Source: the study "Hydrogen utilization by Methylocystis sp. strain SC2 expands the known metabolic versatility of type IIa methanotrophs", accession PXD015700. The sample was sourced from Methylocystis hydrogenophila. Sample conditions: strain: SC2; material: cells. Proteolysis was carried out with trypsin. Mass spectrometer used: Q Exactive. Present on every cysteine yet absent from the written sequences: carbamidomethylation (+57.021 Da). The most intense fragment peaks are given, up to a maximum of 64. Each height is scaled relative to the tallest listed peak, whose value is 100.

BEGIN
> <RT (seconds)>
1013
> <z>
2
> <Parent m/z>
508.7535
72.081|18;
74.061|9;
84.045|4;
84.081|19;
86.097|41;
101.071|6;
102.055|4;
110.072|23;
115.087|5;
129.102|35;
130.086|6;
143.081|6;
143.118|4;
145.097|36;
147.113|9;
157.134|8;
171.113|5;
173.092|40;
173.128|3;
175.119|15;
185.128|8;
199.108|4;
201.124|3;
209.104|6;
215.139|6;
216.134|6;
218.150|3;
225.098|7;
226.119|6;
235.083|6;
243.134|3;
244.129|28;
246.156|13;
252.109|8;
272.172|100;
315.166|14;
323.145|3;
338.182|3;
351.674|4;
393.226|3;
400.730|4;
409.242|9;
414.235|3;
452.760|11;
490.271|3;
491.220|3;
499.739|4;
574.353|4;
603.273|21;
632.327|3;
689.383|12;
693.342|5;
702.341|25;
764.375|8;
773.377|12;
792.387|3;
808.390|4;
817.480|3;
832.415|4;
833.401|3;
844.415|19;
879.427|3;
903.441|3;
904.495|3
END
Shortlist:
- TAAAVSEDPR, probability 99%
Modified residues: none; Precursor error: -1.0 ppm; Intensity explained: 55%
Explained peaks: V immonium = 72.08; a1 = 74.06; E-H2O immonium = 84.05; E immonium = 102.06; internal AA-CO = 115.09; internal AA = 143.08; internal AV-CO = 143.12; a2 = 145.10; internal AV = 171.11; b2 = 173.09; y1 = 175.12; a3 = 216.13; b3-H2O = 226.12; b3 = 244.13; y2 = 272.17; b4 = 315.17; y6(2+) = 351.67; b5 = 414.24; y5 = 603.27; y6 = 702.34; y7 = 773.38; y8 = 844.42